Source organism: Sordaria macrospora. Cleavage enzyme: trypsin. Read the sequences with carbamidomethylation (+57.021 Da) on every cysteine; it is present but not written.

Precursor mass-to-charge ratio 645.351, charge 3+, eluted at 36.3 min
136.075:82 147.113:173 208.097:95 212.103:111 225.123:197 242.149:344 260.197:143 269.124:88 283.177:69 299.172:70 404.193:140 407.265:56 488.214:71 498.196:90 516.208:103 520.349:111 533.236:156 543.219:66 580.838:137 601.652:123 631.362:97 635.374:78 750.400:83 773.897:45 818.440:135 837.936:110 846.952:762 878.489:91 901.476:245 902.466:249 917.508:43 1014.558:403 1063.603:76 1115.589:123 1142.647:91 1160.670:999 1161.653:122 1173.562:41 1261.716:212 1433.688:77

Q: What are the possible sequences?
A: IQGPNYTPGKKDDLFIK
Confidence: 99%

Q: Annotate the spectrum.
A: 147.113 -> y1, 260.197 -> y2, 407.265 -> y3, 520.349 -> y4, 635.374 -> y5, 750.400 -> y6, 878.489 -> y7, 1063.603 -> y9, 1160.670 -> y10, 580.838 -> y10(2+), 1261.716 -> y11, 631.362 -> y11(2+), 818.440 -> y14(2+), 846.952 -> y15(2+), 242.149 -> b2, 299.172 -> b3, 837.936 -> b15(2+), 1142.647 -> y10-18, 902.466 -> y16-17(2+), 225.123 -> b2-17, 212.103 -> internal PN, 269.124 -> internal GPN, 283.177 -> internal PGK, 136.075 -> Y immonium

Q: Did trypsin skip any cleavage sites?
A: 2 found, after K10 and K11.